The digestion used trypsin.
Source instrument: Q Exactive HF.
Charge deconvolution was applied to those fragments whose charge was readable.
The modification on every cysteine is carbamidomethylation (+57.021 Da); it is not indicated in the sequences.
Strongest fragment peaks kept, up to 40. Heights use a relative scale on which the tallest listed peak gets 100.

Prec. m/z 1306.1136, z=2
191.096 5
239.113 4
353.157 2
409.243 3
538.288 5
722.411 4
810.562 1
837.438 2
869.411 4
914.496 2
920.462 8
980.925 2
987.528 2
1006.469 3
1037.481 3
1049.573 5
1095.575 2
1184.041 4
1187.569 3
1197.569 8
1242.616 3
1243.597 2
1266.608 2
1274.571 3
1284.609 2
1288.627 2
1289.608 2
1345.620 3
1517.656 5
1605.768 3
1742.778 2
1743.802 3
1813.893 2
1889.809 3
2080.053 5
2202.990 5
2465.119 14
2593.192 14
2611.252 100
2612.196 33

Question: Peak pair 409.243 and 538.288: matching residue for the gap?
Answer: The gap is 129.045, which matches glutamate (E), residue mass 129.043.

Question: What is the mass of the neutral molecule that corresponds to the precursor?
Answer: (m/z − 1.00728) × 2 = 2610.213 Da.

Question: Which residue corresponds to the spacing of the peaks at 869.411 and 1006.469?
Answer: Delta = 137.058; match: histidine (H) (residue mass 137.059).

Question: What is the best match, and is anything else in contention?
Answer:
1. THNTTSGVAHHMAGDEKDAIEYVK - 99%

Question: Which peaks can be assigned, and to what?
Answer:
- b2, 239.113
- b3, 353.157
- y3, 409.243
- y4, 538.288
- y6, 722.411
- y7, 837.438
- b9, 869.411
- b19^2, 980.925
- b10, 1006.469
- b20^2, 1037.481
- y11, 1266.608
- b12, 1274.571
- b13, 1345.620
- b15, 1517.656
- y14, 1605.768
- b18, 1889.809
- b21, 2202.990
- b23, 2465.119

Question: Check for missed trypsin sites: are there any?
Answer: missed=1; after K17.

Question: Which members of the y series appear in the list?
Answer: y3, y4, y6, y7, y11 and y14.